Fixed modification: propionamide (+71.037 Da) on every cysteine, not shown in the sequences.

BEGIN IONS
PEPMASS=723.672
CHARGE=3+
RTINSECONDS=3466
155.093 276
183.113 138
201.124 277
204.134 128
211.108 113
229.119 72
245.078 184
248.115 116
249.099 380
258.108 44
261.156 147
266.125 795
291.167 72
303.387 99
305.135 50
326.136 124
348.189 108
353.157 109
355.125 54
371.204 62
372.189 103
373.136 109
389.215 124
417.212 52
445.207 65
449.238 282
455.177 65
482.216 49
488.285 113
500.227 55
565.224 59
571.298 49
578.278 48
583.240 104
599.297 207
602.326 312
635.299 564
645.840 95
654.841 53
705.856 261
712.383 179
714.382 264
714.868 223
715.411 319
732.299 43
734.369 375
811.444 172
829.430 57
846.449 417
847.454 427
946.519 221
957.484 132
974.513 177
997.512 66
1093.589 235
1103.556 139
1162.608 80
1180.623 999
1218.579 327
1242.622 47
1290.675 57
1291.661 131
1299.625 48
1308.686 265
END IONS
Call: GRM[+15.9949]SM[+15.9949]KEVDEQMLNVQNK
Probability: 0.99
Alternative assignments: n/a
PTMs: oxidation on M3 and oxidation on M5; Formula: C86H149N27O32S3; Calculated monoisotopic mass: 2168.0024 Da; Bonds covered: 9 of 17; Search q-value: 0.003
Fragment matches:
847.454 → y7 isotope
846.449 → y7
1218.579 → y10
715.411 → y6
602.326 → y5
974.513 → y8
261.156 → y2
1103.556 → y9
957.484 → y8-NH3
389.215 → y3
488.285 → y4
373.136 → DEQ internal
372.189 → y3-NH3
371.204 → y3-H2O
829.430 → y7-NH3
355.125 → DEQ-H2O internal
1299.625 → y11-H2O

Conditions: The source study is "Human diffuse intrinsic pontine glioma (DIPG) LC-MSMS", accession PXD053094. Sample species: Homo sapiens. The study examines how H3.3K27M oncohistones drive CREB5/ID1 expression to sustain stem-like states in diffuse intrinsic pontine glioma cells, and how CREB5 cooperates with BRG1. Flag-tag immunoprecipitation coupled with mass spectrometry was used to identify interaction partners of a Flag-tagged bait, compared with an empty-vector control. Whole-cell lysates of DIPG cells immunoprecipitated with anti-Flag affinity gel, eluates run on SDS-PAGE, Coomassie-stained bands excised, in-gel digested and analysed by LC-MS/MS on a Q Exactive HF; database search against human UniProt at 1% FDR. The sample: material: anti-Flag immunoprecipitate from whole-cell lysate; extract: Flag affinity pull-down, SDS-PAGE gel bands. Proteins were proteolysed with trypsin. The measurements used Q Exactive HF as the mass spectrometer and HCD for fragmentation.